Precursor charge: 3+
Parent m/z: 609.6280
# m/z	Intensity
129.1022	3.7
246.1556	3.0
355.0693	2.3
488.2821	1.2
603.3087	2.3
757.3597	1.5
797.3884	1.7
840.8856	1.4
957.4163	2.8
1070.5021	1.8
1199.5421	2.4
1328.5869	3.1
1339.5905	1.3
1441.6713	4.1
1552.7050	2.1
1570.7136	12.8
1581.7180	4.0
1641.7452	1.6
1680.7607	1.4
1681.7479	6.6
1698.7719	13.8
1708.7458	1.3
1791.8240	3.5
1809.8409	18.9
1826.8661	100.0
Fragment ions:
246.1556  y(2)
488.2821  y(4)
603.3087  y(5)
797.3884  y(6)
840.8856  y(13)-18(2+)
957.4163  y(7)
1070.5021  y(8)
1199.5421  y(9)
1328.5869  y(10)
1339.5905  b(10)
1441.6713  y(11)
1552.7050  y(12)-18
1570.7136  y(12)
1581.7180  b(12)
1680.7607  y(13)-18
1681.7479  y(13)-17
1698.7719  y(13)
1826.8661  p
First choice: KQELEEIC(cam)H(cam)DLEAR
Certainty: good, 90%
Molecular formula: C75H123N23O28S
Calculated mass: 1825.8629 Da
Precursor mass error: -0.4 ppm
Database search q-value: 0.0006
Species: Mus musculus

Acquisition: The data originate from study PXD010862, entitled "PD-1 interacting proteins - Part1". Sampled organism(s): Mus musculus. Sample conditions: material: CD4+ effector T cells; extract: Strep-Tactin affinity purification of PD-1 complexes. Proteins were proteolysed with trypsin. The spectra were recorded on Orbitrap Fusion Lumos. The peak lists were processed by MaxQuant, which moves fragments of known charge to their 1+ m/z.